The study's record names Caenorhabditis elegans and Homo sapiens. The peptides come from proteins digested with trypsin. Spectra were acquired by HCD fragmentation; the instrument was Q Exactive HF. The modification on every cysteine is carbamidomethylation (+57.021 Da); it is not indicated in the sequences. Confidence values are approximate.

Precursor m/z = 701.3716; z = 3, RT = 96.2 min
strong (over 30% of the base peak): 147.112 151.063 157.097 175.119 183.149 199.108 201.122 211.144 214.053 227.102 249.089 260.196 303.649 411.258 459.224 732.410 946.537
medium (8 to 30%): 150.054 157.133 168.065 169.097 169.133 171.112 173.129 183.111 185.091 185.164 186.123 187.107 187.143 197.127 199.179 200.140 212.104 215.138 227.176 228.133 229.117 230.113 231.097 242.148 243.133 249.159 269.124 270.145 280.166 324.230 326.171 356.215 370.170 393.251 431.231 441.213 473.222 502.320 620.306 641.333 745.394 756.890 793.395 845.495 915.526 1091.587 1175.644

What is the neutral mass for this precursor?
2101.093 Da, from (m/z − 1.00728) × 3.

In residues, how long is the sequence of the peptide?
Number of residues: 19.

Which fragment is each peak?
y1 +K 147.112, y2 +L 260.196, y4 +LE 502.320, y6 +TE 732.410, y7 +L 845.495, y8 +T 946.537, y10 +TQ 1175.644, b2 +TM(+15.99) 249.089, b4 +PI 459.224, y14-H2O 2+ 756.890, b2-CH4SO 185.091, b4-H2O 441.213, b6-H2O 641.333, a4 431.231, int PGN 269.124, int LEL 356.215, int PGNT 370.170, int PILS 411.258, int TELE 473.222

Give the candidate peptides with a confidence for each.
TM(+15.99)PILSPGNTQTLTELELK - near certain

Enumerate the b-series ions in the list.
b2 and b4.

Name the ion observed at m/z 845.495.
The peak at m/z 845.495 belongs to y7, i.e. the last 7 residues (LTELELK), charge 1+.

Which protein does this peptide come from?
Nuclear pore complex protein Nup85 (NUP85, Q9BW27, Homo sapiens), residues 239 to 257.